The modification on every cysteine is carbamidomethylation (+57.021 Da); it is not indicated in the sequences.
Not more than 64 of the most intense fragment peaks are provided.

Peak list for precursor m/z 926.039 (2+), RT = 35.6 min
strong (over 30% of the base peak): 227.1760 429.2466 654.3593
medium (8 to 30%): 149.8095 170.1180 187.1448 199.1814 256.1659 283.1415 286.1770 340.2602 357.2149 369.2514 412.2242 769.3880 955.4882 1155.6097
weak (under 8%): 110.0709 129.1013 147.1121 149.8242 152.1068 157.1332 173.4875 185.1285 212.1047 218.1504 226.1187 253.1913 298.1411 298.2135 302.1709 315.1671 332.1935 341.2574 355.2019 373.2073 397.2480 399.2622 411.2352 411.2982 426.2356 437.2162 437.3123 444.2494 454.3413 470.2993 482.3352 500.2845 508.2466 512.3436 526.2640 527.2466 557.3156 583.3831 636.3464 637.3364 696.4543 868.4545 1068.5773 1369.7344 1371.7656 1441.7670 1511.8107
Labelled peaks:
147.11 → y1
218.15 → y2
332.19 → y3
429.25 → y4
500.28 → y5
654.36 → y7
769.39 → y8
868.45 → y9
955.49 → y10
1068.58 → y11
1155.61 → y12
1369.73 → y13
1511.81 → y15
227.18 → b2
340.26 → b3
411.30 → b4
482.34 → b5
129.10 → y1-H2O
315.17 → y3-NH3
411.24 → y4-H2O
412.22 → y4-NH3
637.34 → y7-NH3
199.18 → a2
454.34 → a5
157.13 → internal LA-CO
185.13 → internal LA
212.10 → internal PN
226.12 → internal PGA
256.17 → internal LAA
283.14 → internal APN
286.18 → internal AK[+86.0368]
298.21 → internal LLA
302.17 → internal K[+86.0368]S
357.21 → internal AAK[+86.0368]
369.25 → internal LLAA
373.21 → internal AK[+86.0368]S
437.22 → internal PGAPN
444.25 → internal AAK[+86.0368]S
470.30 → internal LAAK[+86.0368]
Peptide: LLLAAK[+86.0368]SLSVDPGAPNAK
Reliability: fairly high, 90%
Modified residues: hydroxyisobutyrylation on K6
Molecular formula: C83H143N21O26
Matched intensity: 77%
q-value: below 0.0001
Species: Mus musculus
Observed mass: 1850.063 Da

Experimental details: Species: Mus musculus. The study examines how lactate accumulating during the ischemia stage of ischemic stroke affects brain injury through protein lysine lactylation. Label-free proteome and lactylproteome profiling compared mouse ischemic cortex from sham mice, mice after 6 h ischemia, and mice after 1.5 h ischemia plus 24 h reperfusion, with three replicates per group. Protease: trypsin. Spectra from Q Exactive Plus, fragmentation method HCD.